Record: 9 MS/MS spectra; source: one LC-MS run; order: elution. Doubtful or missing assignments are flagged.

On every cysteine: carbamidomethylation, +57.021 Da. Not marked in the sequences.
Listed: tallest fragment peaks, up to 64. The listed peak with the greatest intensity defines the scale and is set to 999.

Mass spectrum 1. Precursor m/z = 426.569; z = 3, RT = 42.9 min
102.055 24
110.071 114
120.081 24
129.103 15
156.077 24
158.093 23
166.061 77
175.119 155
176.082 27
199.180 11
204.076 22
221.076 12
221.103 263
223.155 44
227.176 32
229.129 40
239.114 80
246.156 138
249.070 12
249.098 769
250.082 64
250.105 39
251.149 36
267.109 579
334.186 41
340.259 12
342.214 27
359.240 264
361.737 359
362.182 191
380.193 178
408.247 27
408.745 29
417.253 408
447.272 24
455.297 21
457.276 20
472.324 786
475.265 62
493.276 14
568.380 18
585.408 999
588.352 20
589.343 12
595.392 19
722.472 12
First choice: none found
A peptide near this m/z would explain some peaks: EHILLAR (2+), giving 175.12 is y(1), 246.16 is y(2), 267.11 is b(2), 359.24 is y(3), 380.19 is b(3), 472.32 is y(4), 493.28 is b(4), 585.41 is y(5), 722.47 is y(6)

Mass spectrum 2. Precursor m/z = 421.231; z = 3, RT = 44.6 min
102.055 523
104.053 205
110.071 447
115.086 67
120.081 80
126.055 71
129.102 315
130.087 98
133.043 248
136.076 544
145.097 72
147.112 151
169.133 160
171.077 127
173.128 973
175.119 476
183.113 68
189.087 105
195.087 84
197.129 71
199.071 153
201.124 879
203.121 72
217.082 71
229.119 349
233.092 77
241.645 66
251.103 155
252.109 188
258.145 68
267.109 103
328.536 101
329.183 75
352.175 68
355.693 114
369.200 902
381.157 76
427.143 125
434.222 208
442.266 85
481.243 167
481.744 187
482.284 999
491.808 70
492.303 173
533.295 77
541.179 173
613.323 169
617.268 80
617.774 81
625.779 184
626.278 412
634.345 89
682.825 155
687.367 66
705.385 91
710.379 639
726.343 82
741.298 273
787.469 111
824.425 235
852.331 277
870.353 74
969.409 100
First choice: unknown
A peptide near this m/z would explain some peaks: VESLCEHNPMLGHR (4+), giving 175.12 is y(1), 229.12 is b(2), 369.20 is y(3), 482.28 is y(4), 613.32 is y(5), 710.38 is y(6), 824.43 is y(7), 969.41 is b(8)

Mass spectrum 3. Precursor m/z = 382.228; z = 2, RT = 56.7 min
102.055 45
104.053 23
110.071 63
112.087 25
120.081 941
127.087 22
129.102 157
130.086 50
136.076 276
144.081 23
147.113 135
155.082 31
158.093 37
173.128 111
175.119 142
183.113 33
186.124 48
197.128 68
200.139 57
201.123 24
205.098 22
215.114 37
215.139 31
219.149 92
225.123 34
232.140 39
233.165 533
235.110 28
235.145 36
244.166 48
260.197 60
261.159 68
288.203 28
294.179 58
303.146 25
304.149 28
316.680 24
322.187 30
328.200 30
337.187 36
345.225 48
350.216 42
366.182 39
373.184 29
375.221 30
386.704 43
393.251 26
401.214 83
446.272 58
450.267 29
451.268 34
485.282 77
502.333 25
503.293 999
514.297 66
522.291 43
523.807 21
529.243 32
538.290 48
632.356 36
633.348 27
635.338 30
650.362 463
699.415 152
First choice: LFGTLGR (prob. 0.98)
Molecular formula: C35H58N10O9
Fragment ions: 503.29 is y(5), 120.08 is imm(F), 233.17 is a(2), 650.36 is y(6), 175.12 is y(1), 401.21 is b(4)-18, 485.28 is y(5)-18, 197.13 is int TL-18, 261.16 is b(2), 514.30 is b(5)-18, 446.27 is y(4), 345.23 is y(3), 232.14 is y(2), 158.09 is y(1)-17, 215.11 is y(2)-17, 632.36 is y(6)-18, 215.14 is int TL, 328.20 is y(3)-17, 112.09 is imm(R-17), 316.68 is y(6)-18^2, 205.10 is int FG

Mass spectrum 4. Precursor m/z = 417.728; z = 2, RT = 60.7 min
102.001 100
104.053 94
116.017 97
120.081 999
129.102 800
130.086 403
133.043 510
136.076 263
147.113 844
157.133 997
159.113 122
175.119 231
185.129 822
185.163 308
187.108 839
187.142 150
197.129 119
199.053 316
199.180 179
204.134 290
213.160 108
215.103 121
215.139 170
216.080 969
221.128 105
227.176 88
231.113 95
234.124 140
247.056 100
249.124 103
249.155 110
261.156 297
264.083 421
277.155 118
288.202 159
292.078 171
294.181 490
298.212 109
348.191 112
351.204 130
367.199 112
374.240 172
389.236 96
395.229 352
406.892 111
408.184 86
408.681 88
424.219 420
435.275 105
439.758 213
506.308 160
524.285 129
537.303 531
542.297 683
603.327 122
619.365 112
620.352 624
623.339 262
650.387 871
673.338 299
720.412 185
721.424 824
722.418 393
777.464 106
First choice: unassigned

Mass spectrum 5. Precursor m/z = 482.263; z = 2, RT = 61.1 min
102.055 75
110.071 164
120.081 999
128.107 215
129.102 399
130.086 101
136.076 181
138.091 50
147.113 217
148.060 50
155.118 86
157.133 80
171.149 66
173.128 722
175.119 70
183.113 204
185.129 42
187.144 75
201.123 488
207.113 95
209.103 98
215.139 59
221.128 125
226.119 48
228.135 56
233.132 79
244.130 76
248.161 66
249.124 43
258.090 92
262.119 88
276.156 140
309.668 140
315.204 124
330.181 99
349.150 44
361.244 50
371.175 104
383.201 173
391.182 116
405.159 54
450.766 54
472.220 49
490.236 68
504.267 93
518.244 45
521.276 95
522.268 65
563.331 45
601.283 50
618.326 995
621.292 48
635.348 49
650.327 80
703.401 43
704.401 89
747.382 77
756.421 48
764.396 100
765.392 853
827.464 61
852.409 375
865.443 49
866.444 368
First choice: no reliable match

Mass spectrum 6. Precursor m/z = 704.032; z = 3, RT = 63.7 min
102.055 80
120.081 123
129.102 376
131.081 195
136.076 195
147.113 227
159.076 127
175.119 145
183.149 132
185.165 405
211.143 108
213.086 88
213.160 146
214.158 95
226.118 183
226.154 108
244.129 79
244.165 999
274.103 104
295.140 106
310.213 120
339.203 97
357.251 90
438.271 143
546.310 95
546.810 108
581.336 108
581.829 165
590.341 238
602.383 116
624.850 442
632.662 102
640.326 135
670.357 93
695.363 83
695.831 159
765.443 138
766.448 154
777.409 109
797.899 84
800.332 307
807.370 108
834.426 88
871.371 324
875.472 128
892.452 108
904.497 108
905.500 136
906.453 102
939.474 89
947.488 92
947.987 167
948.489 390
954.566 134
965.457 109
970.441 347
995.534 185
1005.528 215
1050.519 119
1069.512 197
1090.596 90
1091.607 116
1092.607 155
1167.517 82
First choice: unidentified
A peptide near this m/z would explain some peaks: GAPIVVAGGYGM[Oxidation]GSR (2+), giving 175.12 is y(1), 226.12 is b(3), 339.20 is b(4), 438.27 is b(5), 800.33 is y(8), 871.37 is y(9), 970.44 is y(10), 1069.51 is y(11)

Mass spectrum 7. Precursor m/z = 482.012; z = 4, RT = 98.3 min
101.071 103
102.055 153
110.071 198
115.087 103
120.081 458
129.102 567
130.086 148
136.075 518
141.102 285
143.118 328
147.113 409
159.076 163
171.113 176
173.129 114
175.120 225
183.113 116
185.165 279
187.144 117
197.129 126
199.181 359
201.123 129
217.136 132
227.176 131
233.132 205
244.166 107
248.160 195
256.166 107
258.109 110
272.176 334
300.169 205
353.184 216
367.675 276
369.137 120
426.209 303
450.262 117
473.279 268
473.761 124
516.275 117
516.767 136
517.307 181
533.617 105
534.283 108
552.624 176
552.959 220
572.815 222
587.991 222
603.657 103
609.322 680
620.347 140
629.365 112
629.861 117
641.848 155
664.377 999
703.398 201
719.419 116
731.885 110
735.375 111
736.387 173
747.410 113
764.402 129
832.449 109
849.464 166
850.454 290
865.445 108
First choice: unknown

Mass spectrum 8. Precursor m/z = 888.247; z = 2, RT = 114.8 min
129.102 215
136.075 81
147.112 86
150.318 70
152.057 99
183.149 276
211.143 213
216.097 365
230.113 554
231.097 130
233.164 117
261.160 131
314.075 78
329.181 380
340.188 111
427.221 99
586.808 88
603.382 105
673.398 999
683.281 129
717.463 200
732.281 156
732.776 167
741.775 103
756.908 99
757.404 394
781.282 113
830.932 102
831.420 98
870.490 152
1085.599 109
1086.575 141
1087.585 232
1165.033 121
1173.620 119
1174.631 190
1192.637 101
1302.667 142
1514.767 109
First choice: none found

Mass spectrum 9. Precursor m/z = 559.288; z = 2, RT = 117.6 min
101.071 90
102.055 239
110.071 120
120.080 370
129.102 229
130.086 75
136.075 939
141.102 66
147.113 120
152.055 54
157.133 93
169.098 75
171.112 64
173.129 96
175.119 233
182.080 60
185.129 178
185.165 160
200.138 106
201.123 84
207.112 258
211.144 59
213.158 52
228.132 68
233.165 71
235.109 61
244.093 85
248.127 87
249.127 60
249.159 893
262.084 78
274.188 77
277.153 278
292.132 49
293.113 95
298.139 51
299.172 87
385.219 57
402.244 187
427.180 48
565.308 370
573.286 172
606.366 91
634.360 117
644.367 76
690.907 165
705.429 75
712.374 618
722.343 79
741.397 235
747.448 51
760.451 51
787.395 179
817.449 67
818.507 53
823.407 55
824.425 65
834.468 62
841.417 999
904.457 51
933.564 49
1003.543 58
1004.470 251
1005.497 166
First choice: LYEFYQVR (prob. 0.99)
Molecular formula: C54H76N12O14
Fragment ions: 841.42 is y(6), 136.08 is imm(Y), 249.16 is a(2), 712.37 is y(5), 565.31 is y(4), 120.08 is imm(F), 277.15 is b(2), 1004.47 is y(7), 102.06 is imm(E), 175.12 is y(1), 402.24 is y(3), 200.14 is int QV-28, 293.11 is int YE, 101.07 is imm(Q), 274.19 is y(2), 228.13 is int QV, 385.22 is y(3)-17, 823.41 is y(6)-18

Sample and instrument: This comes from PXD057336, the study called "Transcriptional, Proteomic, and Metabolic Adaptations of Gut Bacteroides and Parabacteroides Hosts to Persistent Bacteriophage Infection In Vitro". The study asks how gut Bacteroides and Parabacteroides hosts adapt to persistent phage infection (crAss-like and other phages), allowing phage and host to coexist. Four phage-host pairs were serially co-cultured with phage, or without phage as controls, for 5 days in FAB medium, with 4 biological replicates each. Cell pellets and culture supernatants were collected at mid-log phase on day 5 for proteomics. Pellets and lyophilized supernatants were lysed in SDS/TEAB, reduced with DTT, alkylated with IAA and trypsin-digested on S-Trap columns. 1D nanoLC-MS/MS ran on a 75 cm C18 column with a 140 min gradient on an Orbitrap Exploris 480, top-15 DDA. Digestion was done with trypsin. Peptides were fragmented with HCD and the spectra were recorded on Orbitrap Exploris 480.